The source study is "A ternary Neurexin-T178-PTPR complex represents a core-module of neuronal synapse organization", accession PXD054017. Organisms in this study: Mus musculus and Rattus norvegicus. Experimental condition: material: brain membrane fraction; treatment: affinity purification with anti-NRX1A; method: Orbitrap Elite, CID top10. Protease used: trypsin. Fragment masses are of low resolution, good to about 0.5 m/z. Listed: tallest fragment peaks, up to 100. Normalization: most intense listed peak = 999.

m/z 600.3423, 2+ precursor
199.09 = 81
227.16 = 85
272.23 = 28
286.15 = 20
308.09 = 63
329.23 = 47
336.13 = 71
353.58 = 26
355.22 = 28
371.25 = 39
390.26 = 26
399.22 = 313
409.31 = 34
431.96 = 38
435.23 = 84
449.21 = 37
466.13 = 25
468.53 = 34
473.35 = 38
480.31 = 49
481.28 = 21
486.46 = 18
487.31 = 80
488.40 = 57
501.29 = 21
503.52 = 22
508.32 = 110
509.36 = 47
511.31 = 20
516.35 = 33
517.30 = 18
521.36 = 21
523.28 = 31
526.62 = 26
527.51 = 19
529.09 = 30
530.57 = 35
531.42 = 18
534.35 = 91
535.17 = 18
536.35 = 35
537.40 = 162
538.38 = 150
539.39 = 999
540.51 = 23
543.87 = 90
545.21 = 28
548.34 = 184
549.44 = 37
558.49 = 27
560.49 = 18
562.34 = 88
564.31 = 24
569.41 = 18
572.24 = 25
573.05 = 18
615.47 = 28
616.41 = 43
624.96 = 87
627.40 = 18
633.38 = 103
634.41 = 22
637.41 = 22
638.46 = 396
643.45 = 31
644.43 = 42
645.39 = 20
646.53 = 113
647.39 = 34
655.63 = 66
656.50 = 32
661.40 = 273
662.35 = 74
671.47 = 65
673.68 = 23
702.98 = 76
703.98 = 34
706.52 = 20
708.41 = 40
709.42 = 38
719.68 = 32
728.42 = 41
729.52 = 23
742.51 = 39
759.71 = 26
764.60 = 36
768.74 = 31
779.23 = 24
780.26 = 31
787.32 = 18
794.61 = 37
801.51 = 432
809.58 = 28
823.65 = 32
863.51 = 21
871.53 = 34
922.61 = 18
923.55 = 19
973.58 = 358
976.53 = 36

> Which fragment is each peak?
- 199.09: a2
- 227.16: b2
- 272.23: y2
- 329.23: y3
- 371.25: a3
- 399.22: b3
- 534.35: a4
- 539.39: y5
- 540.51: y5 iso1
- 543.87: y9^2
- 562.34: b4
- 633.38: a5
- 638.46: y6
- 643.45: b5-H2O
- 661.40: b5
- 662.35: b5 iso1
- 801.51: y7
- 871.53: b7
- 973.58: y8

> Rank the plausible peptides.
LLD(cam)YVPIGPR (confidence 90%)

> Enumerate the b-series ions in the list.
b2, b3, b4, b5 and b7.

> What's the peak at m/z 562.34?
Ion: b4. m/z: 562.34. Corresponds to the first 4 residues (LLDY), charge 1+.

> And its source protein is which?
Vesicle-fusing ATPase (Nsf, P46460, Mus musculus), residues 608 to 617 (shared; other genes: 1).